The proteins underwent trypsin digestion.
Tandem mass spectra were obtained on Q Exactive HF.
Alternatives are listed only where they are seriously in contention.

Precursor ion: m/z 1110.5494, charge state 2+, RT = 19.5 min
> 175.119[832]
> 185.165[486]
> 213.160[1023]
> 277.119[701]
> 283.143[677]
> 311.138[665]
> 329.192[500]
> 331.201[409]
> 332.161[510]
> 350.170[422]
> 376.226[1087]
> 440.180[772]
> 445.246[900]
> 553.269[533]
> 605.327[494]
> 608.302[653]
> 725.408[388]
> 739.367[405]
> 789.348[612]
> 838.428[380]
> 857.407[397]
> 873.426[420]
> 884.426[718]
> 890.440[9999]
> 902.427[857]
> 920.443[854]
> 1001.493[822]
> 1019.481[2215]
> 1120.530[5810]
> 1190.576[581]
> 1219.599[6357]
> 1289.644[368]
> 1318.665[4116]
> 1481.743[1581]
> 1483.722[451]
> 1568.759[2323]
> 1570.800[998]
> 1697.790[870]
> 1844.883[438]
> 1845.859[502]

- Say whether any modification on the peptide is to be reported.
  None to report.

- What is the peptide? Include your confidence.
  VLYFESYVVTEPGMTSLER [0.99]

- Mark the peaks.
  175.119 is y1, 605.327 is y5, 890.440 is y8, 1019.481 is y9, 1120.530 is y10, 1219.599 is y11, 1318.665 is y12, 1481.743 is y13, 1568.759 is y14, 1697.790 is y15, 1844.883 is y16, 213.160 is b2, 376.226 is b3, 739.367 is b6, 902.427 is b7, 1001.493 is b8, 873.426 is y8-NH3, 884.426 is b7-H2O, 185.165 is a2, 277.119 is int FE, 283.143 is int YF-CO, 311.138 is int YF, 332.161 is int SYV-H2O, 350.170 is int SYV, 440.180 is int YFE, 553.269 is int LYFE

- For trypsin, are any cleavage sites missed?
  None present.